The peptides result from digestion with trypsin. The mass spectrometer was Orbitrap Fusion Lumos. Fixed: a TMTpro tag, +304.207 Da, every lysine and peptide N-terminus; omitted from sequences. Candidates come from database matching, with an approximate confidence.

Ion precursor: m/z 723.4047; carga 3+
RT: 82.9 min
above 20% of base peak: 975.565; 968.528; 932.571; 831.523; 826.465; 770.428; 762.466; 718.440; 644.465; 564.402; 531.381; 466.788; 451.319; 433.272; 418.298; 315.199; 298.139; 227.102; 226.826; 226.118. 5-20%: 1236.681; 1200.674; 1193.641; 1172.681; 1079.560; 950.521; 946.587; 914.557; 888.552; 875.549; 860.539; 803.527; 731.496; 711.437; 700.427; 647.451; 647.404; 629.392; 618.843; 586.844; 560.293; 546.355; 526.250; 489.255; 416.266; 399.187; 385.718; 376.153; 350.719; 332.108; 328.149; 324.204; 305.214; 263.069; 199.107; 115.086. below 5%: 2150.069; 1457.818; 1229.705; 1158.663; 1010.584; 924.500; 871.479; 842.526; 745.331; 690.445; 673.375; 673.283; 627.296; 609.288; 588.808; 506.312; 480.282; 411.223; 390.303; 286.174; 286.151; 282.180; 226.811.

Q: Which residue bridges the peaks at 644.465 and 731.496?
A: Measured gap 87.031 versus residue mass 87.032: a match to serine (S).

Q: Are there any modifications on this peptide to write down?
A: No, there is none to report.

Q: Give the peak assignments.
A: y3 +WQR 489.255, y4 +A 560.293, y5 +L 673.375, y6 +P 770.428, y6(2+) 385.718, y7 +T 871.479, y8 +P 968.528, y10 +PQ 1193.641, b1 +L 418.298, b2 +I 531.381, b3 +L 644.465, b4 +S 731.496, b5 +E 860.539, b6 +D 975.565, b8 +PQ 1200.674, y2-NH3 286.151, y8-H2O 950.521, y9-NH3 1079.560, y10-NH3(2+) 588.808, b5-H2O 842.526, a1 390.303, a8 1172.681, PLA internal 282.180, SED internal 332.108, PTPLA internal 480.282, tag ion 305.214

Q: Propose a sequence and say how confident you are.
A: {"LILSEDPQPTPLAWQR": 0.99}
Probably co-isolated: QITAITPEALDM[Oxidation]LK (3+), giving y1 451.319, b2 546.355, y2 564.402, b3 647.404, y3 711.437, b4 718.440, y4 826.465, b5 831.523, b6 932.571, y6 1010.584, b8 1158.663, b9 1229.705, y8 1236.681, b11 1457.818